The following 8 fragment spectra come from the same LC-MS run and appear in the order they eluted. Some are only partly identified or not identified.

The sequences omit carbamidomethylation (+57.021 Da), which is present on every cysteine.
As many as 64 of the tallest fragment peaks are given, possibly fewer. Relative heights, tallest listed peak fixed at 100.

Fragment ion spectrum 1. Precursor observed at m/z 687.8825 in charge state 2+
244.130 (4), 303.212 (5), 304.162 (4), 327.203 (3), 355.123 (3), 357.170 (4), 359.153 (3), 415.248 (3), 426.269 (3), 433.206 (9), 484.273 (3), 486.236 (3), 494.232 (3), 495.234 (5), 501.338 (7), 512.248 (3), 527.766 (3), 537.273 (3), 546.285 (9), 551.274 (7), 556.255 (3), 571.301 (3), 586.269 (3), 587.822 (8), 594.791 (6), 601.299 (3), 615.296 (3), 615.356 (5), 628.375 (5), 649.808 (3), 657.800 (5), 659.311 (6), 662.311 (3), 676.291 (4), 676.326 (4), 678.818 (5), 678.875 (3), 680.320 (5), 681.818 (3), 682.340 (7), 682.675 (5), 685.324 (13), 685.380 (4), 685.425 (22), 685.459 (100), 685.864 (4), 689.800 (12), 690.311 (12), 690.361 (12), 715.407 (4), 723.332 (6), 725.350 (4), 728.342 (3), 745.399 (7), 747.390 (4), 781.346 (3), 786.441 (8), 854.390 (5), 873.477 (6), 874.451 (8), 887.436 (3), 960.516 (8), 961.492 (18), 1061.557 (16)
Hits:
- SLITSSASPIDKR	99%
Modifications: none
Calculated monoisotopic mass: 1373.7514 Da
Ions assigned:
y10 1061.557
y9 960.516
y7 786.441
y11^2 587.822
y8 873.477
y5 628.375
y2 303.212
y6 715.407
b8 747.390
b6-H2O 571.301
b5-H2O 484.273
b4 415.248
p-H2O^2 678.875

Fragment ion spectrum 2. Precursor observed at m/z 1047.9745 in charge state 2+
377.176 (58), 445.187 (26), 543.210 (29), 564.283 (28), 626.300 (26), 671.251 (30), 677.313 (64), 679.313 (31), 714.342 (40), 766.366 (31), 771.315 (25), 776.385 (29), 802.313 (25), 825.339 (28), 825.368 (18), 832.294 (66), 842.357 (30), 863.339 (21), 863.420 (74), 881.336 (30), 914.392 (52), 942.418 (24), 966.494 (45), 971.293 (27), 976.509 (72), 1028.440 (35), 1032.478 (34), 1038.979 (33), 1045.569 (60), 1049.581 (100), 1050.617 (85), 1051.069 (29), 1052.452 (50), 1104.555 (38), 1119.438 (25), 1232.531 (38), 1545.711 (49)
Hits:
- EVSEDESSQQLSVNSVSDR	90%
Modifications: none
Calculated monoisotopic mass: 2093.9349 Da
Ions assigned:
y8 863.420
y9 976.509
y6 677.313
y3 377.176
y10 1104.555
b11 1232.531
p-H2O^2 1038.979
b6-H2O 671.251
y7 776.385
b4 445.187
b10 1119.438
b8 863.339

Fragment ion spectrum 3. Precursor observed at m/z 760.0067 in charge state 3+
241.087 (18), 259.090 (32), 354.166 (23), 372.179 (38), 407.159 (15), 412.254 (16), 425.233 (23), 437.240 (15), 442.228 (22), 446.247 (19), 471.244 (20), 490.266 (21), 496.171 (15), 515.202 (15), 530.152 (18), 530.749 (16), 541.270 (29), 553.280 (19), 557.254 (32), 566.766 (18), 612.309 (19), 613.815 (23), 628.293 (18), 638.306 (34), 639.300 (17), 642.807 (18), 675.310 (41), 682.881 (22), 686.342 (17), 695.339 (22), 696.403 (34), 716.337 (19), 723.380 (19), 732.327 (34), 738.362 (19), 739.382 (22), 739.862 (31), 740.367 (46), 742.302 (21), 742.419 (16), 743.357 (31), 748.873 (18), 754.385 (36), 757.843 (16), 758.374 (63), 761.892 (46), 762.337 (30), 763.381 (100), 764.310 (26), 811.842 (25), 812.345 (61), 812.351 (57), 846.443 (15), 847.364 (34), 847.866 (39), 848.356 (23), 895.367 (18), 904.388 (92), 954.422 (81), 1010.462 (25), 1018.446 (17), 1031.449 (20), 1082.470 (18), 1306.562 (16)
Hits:
- EEIVNACGVEDIHDGTNYSR	90%
Modifications: only the fixed ones
Calculated monoisotopic mass: 2276.9968 Da
Ions assigned:
y16^2 904.388
y7 812.351
y15^2 M+1 847.866
b3 372.179
y15^2 847.364
b2 259.090
y18^2 1010.462
y14^2 811.842
b3-H2O 354.166
b4 471.244
b6-NH3 639.300
y11 1306.562

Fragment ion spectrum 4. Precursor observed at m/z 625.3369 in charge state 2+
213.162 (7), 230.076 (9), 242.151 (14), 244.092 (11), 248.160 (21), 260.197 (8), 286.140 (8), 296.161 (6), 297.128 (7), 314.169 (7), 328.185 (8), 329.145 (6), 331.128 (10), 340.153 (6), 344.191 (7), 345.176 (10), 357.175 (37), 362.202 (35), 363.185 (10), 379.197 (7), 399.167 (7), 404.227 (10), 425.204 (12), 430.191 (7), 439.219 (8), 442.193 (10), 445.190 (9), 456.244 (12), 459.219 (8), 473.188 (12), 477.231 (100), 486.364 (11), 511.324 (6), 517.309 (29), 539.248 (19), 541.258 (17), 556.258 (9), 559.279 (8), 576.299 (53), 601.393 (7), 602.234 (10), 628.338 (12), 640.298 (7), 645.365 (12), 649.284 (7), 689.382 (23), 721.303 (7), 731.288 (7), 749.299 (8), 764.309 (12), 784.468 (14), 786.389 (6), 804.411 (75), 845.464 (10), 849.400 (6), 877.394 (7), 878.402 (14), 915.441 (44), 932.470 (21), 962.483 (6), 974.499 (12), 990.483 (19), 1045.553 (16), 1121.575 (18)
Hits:
- KFEEDDLILK	90%
Modifications: none
Calculated monoisotopic mass: 1248.6602 Da
Ions assigned:
b8 990.483
y9 1121.575
b6 764.309
y8 974.499
y4 486.364
y7 845.464
y2 260.197
b5 649.284
b7 877.394
y5 601.393
b7-H2O^2 430.191
a7 849.400
a8 962.483

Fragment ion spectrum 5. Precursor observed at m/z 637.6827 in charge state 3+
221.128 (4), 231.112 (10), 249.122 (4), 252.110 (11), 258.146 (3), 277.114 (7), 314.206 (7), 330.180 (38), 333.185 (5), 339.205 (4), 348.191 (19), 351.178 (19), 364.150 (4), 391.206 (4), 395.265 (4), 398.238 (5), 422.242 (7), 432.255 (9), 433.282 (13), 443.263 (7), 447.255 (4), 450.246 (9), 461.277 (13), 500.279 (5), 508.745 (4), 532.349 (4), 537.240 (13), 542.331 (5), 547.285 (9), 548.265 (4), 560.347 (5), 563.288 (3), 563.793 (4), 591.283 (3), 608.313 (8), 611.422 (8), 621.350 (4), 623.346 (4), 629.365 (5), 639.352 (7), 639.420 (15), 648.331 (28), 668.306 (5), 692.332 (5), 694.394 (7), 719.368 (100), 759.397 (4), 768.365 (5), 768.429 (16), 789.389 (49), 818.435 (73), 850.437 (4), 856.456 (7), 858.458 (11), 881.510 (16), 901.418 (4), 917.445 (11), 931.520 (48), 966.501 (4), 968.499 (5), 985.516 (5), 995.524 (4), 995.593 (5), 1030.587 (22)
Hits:
- SDVKPLQIIQPEGPSFR	90%
Modifications: none
Calculated monoisotopic mass: 1910.0262 Da
Ions assigned:
y7 789.389
b8 881.510
b7 768.429
y8 917.445
b8-H2O^2 432.255
b13-H2O^2 694.394
y6 692.332
y10-NH3^2 563.793
y3-H2O 391.206
b6-NH3 623.346
y5 563.288

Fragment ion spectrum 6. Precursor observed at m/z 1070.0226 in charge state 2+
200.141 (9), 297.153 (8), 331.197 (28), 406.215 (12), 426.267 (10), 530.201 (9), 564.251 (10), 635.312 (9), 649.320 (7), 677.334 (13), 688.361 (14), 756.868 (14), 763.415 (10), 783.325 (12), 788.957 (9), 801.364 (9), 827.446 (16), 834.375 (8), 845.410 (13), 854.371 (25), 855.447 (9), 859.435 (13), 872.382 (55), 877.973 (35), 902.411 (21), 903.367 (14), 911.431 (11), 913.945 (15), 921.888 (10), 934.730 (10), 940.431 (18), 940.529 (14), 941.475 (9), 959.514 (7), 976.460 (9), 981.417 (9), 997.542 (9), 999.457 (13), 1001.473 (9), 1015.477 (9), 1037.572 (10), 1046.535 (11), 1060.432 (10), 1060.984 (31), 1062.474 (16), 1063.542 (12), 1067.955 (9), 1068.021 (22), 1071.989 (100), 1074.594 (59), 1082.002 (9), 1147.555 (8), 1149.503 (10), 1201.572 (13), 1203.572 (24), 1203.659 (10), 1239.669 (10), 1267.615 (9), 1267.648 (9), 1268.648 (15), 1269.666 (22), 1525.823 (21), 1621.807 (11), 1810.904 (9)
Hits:
- EALGM[+15.9949]PEGAPPPWLINM[+15.9949]QR	60%
Ions assigned:
b9 872.382
b9-H2O 854.371
y5 677.334
b8-H2O 783.325
y14 1621.807
y10-CH4SO 1203.659
y4 564.251
y10 1267.648

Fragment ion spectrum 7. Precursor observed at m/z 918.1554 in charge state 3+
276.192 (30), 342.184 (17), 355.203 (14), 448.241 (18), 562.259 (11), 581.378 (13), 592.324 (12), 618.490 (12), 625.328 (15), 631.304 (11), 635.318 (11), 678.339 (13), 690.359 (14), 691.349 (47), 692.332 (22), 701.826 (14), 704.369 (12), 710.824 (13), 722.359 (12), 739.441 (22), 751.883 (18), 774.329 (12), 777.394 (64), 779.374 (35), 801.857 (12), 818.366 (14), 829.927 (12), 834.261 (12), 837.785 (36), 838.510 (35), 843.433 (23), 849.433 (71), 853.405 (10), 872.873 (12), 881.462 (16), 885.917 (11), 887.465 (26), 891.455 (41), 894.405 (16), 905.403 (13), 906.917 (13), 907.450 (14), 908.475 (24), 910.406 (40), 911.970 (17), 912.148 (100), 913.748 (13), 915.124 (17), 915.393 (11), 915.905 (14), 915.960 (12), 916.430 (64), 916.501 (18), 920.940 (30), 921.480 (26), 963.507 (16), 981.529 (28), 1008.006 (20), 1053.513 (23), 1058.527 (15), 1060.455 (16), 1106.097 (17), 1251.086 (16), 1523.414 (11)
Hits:
- ELDGKPDLIIGNYSDGNLVASLLAHK	60%
Ions assigned:
p-H2O^3 912.148
y8 838.510
b9 981.529
y7 739.441
b9-H2O 963.507
y3 355.203
y5 581.378
y16^2 829.927

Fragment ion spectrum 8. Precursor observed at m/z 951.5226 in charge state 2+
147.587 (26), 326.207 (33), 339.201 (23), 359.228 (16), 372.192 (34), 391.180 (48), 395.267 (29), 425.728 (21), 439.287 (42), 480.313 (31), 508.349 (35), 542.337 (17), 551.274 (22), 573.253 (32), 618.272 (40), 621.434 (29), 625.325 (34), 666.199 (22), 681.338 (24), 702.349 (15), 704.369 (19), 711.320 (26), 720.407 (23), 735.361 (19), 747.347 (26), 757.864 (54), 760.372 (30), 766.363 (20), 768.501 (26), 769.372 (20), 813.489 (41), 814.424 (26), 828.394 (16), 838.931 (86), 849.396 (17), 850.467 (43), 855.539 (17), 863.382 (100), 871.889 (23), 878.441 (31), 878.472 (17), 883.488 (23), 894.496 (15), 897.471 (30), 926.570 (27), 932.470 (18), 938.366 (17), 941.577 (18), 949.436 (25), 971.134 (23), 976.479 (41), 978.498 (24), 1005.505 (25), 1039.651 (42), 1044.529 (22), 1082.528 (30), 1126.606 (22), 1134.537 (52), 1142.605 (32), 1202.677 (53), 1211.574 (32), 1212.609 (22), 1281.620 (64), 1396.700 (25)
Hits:
- LLPLAIFSALPSEQQM[+15.9949]K	90%
Modifications: oxidation on M16
Calculated monoisotopic mass: 1901.0332 Da
Ions assigned:
y7 863.382
y11 1281.620
y10 1134.537
b10 1039.651
y8 976.479
b5 508.349
LPLA internal 395.267
b6 621.434
b9 926.570
b7 768.501
PLAIF internal 542.337
b8 855.539

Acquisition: Origin (species): Arabidopsis thaliana. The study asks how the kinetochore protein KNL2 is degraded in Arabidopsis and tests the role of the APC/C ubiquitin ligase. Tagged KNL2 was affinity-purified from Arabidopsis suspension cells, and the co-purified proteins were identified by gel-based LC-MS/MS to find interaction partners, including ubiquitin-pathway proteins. Conditions of this sample: extract: IgG bead affinity purification, in-gel tryptic digest. Enzymatic digestion was performed using trypsin. Spectrometer: maXis.